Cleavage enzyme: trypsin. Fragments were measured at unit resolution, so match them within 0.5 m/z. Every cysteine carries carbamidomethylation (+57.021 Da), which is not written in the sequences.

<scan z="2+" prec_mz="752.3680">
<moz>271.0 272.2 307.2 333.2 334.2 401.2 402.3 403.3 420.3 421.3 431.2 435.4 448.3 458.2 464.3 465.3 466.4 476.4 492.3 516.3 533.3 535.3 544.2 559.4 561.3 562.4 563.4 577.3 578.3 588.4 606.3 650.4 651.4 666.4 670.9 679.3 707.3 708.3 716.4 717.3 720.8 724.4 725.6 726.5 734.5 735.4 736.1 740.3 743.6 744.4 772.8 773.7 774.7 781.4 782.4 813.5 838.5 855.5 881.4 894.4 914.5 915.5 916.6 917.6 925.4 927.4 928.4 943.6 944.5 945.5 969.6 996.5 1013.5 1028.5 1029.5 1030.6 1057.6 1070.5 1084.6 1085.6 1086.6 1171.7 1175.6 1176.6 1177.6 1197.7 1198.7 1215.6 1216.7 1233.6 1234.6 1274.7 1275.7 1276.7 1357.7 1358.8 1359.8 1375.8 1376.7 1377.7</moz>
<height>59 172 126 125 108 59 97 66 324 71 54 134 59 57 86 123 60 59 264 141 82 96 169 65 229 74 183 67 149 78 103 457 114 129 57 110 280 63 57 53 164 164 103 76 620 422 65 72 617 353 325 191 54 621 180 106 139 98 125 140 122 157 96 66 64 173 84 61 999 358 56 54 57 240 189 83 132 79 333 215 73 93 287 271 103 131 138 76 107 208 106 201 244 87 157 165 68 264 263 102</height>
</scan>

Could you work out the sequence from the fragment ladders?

The neutral mass is 1502.721 Da for the 2+ precursor at m/z 752.3680.

y ions, from the C-terminus, starting at water plus a proton (19.018):
y2 307.2: +288.2 = a gap, perhaps C(+57.02) + K/Q
y3 420.3: +113.1 = L/I
y4 535.3: +115.0 = D
y5 666.4: +131.1 = M
y6 813.5: +147.1 = F
y7 927.4: +113.9 = N
y8 1028.5: +101.1 = T
y9 1175.6: +147.1 = F
y10 1274.7: +99.1 = V
y11 1375.8: +101.1 = T
Taking the last y ion from MH+ leaves 127.9 = K/Q

Reading from the N-terminal end, the b series starts at a proton (1.007):
b 476.4: +475.4 = a gap that this step does not resolve
b 577.3: +100.9 = T
b 838.5: +261.2 = a gap, perhaps C(+57.02) + T, or F + N, or M(+15.99) + N
b 969.6: +131.1 = M
b 1084.6: +115.0 = D
b 1197.7: +113.1 = L/I
b 1357.7: +160.0 = C(+57.02)
From the last b ion up to MH+ less water: 128.0 = K/Q

The match is the peptide KTVFTNFMDLCK. Its calculated mass is 1502.726 Da. Note that the steps do not separate L from I or K from Q.

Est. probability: 0.99
Peak assignments: 307.2 (y2), 402.3 (y3-H2O), 420.3 (y3), 421.3 (y3+i), 458.2 (b4-H2O), 464.3 (y7²⁺), 476.4 (b4), 535.3 (y4), 559.4 (b5-H2O), 577.3 (b5), 588.4 (y9²⁺), 666.4 (y5), 743.6 (prec-H2O²⁺), 813.5 (y6), 838.5 (b7), 927.4 (y7), 928.4 (y7+i), 969.6 (b8), 1028.5 (y8), 1029.5 (y8+i), 1084.6 (b9), 1085.6 (b9+i), 1175.6 (y9), 1197.7 (b10), 1274.7 (y10), 1357.7 (b11), 1375.8 (y11), 1376.7 (y11+i)